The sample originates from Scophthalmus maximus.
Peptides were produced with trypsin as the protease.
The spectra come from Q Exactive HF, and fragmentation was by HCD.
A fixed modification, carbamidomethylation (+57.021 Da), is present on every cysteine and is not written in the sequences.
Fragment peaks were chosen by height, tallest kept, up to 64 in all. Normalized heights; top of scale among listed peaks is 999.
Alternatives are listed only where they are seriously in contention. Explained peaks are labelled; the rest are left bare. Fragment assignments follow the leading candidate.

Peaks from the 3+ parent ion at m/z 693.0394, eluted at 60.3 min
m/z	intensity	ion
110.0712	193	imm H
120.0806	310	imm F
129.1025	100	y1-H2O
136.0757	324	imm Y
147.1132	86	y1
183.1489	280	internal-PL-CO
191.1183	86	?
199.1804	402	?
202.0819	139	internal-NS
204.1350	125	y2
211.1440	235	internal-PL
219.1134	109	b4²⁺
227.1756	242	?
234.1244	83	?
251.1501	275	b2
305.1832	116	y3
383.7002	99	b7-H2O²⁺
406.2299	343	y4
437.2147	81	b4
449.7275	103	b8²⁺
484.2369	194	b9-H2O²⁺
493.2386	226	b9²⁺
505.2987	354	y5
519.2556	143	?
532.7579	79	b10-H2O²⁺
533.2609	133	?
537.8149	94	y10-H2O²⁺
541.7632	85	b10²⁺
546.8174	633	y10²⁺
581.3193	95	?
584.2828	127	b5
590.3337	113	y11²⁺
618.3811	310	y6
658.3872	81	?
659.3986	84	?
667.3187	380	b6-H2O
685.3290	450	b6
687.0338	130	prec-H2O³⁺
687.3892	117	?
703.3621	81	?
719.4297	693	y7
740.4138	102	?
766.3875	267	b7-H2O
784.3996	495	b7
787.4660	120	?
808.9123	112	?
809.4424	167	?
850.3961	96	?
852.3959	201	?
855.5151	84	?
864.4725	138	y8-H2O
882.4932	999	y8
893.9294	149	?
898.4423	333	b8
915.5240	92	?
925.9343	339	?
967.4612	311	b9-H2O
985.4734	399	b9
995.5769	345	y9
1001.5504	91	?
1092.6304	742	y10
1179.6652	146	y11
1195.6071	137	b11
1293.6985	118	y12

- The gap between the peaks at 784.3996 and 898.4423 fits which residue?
  The peaks are 114.0427 apart, matching asparagine (N) with residue mass 114.0429.

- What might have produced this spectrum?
  LHGEFTVNSPLYTLVTTGK
How sure: 0.99